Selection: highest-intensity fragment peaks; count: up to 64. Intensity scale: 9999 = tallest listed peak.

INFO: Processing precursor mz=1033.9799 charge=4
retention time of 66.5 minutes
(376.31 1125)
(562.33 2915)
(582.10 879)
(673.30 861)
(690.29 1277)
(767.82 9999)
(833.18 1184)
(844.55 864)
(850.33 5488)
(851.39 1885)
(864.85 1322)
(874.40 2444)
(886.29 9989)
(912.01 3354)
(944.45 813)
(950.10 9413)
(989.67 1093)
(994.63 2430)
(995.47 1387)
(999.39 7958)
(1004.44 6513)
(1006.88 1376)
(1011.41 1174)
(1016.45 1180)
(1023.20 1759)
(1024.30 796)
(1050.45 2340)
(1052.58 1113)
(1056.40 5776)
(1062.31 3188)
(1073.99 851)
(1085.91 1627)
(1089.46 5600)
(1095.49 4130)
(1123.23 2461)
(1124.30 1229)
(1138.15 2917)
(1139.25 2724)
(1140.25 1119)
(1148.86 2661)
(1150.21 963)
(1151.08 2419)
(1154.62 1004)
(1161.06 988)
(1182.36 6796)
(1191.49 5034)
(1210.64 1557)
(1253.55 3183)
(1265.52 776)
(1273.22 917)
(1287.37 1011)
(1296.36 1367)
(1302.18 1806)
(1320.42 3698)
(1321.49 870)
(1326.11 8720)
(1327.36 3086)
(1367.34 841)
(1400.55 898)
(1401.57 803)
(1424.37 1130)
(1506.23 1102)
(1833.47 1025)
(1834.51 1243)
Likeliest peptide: (tmt)-SLC(cam)AC(cam)SDDC(cam)K(tmt)DK(tmt)GDC(cam)C(cam)INYSSVC(cam)QGEK(tmt) (high, 99%)
Modifications: a TMT 6/10/11-plex tag on the N-terminus, carbamidomethylation on C3, carbamidomethylation on C5, carbamidomethylation on C9, a TMT 6/10/11-plex tag on K10, a TMT 6/10/11-plex tag on K12, carbamidomethylation on C15, carbamidomethylation on C16, carbamidomethylation on C23 and a TMT 6/10/11-plex tag on K27
Elemental formula: C155[13C]16H278N42[15N]4O59S6
Intensity explained: 46%
Cleavages seen: 12 of 26
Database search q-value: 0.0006
Taxon: Homo sapiens
Stretches of unproven order: S1-D7, C9-D11, K12-D14, C15-I17, G25-E26
Explained peaks: 376.31 y1 | 562.33 y3 or y8++ | 690.29 y4 | 833.18 y5-NH3 | 850.33 y5 | 851.39 y5 isotope | 886.29 b11++ | 912.01 b17+++ | 999.39 y19+++ | 1004.44 b19+++ | 1023.20 b7 | 1024.30 b7 isotope | 1062.31 b21+++ | 1095.49 b22+++ | 1123.23 y8 | 1124.30 y8 isotope | 1138.15 b8 | 1150.21 b14++ | 1182.36 y16++ | 1191.49 b24+++ | 1367.34 b17++ | 1400.55 y10 | 1401.57 y10 isotope | 1424.37 b18++ | 1833.47 y13 | 1834.51 y13 isotope

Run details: This one is from Homo sapiens. The sample: run type: fraction series; material: hiPSC-derived pancreatic endocrine cells and adult pancreatic islets (mixed in TMT pool); extract: basic pH reversed-phase peptide fraction. Peptides were produced with trypsin as the protease. Fragmentation was carried out by CID, with Orbitrap Fusion as the instrument. MS2 resolution: low (0.5 m/z tolerance).